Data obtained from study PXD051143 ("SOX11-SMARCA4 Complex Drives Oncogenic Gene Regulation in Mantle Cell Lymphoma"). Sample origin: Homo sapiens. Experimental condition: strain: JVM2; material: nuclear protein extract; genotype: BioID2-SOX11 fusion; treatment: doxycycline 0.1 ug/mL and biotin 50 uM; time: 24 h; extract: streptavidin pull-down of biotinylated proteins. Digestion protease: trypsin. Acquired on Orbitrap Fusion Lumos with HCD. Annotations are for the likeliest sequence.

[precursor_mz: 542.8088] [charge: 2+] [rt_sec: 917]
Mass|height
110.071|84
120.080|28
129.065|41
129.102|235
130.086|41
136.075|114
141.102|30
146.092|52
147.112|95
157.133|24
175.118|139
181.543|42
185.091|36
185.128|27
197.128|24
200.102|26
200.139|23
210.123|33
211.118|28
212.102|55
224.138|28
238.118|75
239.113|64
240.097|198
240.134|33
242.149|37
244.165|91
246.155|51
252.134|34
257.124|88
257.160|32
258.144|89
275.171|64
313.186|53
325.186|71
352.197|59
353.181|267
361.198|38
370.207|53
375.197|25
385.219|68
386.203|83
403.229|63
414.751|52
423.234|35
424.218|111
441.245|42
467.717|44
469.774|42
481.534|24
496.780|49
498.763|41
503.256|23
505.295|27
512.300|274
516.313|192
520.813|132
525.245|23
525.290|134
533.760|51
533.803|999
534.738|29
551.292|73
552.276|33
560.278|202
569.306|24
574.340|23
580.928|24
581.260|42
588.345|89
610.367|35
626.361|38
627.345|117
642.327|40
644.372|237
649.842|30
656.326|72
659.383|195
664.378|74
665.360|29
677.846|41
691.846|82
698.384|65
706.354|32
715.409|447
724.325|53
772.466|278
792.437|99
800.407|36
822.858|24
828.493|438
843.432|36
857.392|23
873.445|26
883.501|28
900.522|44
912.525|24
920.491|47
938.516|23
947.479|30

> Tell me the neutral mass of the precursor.
1083.603 Da = 2 × (m/z − 1.00728).

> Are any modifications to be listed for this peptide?
No.

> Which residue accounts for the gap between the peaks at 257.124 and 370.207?
Difference 113.083, in line with leucine or isoleucine (L/I) (residue mass 113.084).

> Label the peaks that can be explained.
147.112 -> y1; 275.171 -> y2; 403.229 -> y3; 516.313 -> y4; 644.372 -> y5; 715.409 -> y6; 828.493 -> y7; 414.751 -> y7++; 257.124 -> b2; 370.207 -> b3; 441.245 -> b4; 569.306 -> b5; 129.102 -> y1-H2O; 130.086 -> y1-NH3; 257.160 -> y2-H2O; 258.144 -> y2-NH3; 385.219 -> y3-H2O; 386.203 -> y3-NH3; 627.345 -> y5-NH3; 698.384 -> y6-NH3; 239.113 -> b2-H2O; 240.097 -> b2-NH3; 352.197 -> b3-H2O; 353.181 -> b3-NH3; 423.234 -> b4-H2O; 424.218 -> b4-NH3; 551.292 -> b5-H2O; 552.276 -> b5-NH3; 664.378 -> b6-H2O; 665.360 -> b6-NH3; 792.437 -> b7-H2O; 920.491 -> b8-H2O; 533.803 -> precursor-H2O++; 157.133 -> internal LA-CO; 185.128 -> internal LA; 200.102 -> internal AQ; 242.149 -> internal QL; 313.186 -> internal QLA

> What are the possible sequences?
1. QQLAQLQQK [99%]

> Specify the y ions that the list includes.
y1, y2, y3, y4, y5, y6 and y7.

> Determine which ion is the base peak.
The peak at m/z 533.803 comes from precursor-H2O++, that is, the whole peptide after loss of water.